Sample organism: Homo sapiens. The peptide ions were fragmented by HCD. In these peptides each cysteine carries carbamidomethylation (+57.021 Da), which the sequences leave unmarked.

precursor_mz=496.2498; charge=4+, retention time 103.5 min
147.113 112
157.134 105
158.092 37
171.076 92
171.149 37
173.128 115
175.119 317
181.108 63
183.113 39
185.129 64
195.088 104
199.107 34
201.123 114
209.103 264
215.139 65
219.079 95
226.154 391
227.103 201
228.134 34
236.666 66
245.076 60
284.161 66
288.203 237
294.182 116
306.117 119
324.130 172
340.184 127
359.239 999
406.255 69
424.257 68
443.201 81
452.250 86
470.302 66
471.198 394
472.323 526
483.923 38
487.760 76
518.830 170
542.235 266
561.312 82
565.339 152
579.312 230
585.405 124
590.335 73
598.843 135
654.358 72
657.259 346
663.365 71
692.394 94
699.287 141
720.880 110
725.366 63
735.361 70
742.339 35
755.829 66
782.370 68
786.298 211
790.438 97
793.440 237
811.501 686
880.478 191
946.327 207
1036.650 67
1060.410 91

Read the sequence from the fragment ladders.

The precursor m/z of 496.2498 at charge 4+ translates to a neutral mass of 1980.970 Da.

y ladder (C-terminus first), start = water + proton (19.018):
y1 175.119: +156.101 = R
y2 288.203: +113.084 = L/I
y3 359.239: +71.036 = A
y4 472.323: +113.084 = L/I
y5 585.405: +113.082 = L/I
y7 811.501: +226.096 = tentatively E + P, order unknown
y9 1036.650: +225.149 = tentatively K + P, order unknown
From the final y ion to the full peptide (MH+): 945.33 = a stretch that the mass alone does not identify

b-ion series, N-terminus onward, starting at 1.007 (a proton):
b2 209.103: +208.096 = tentatively A + H, order unknown
b3 324.130: +115.027 = D
b4 471.198: +147.068 = F
b5 542.235: +71.037 = A
b6 657.259: +115.024 = D
b7 786.298: +129.039 = E
b8 946.327: +160.029 = C(+57.02)

From these steps alone: <208.096>DFADEC<225.149><226.096>LLALR. I and L are not distinguished.

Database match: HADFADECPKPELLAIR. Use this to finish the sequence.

208.096 = HA (calculated 208.096)
225.149 = PK (calculated 225.148)
226.096 = PE (calculated 226.095)
Whole peptide: calculated 1980.973 Da, measured 1980.970.

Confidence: very high, 99%
What each peak is:
internal LA-28 157.134
y1-17 158.092
y1 175.119
a2 181.108
internal LA 185.129
internal PE-28 199.107
b2 209.103
internal PK 226.154
internal PE 227.103
y4(2+) 236.666
internal DE 245.076
y2 288.203
b3-18 306.117
b3 324.130
internal PEL 340.184
y3 359.239
y7(2+) 406.255
a4 443.201
internal PKPE 452.250
y8(2+) 470.302
b4 471.198
y4 472.323
y9(2+) 518.830
b5 542.235
y5 585.405
y10-17(2+) 590.335
y10(2+) 598.843
y11-18(2+) 654.358
b6 657.259
y11(2+) 663.365
b12(2+) 699.287
y12(2+) 720.880
b13(2+) 755.829
b7 786.298
y7 811.501
b8 946.327
y9 1036.650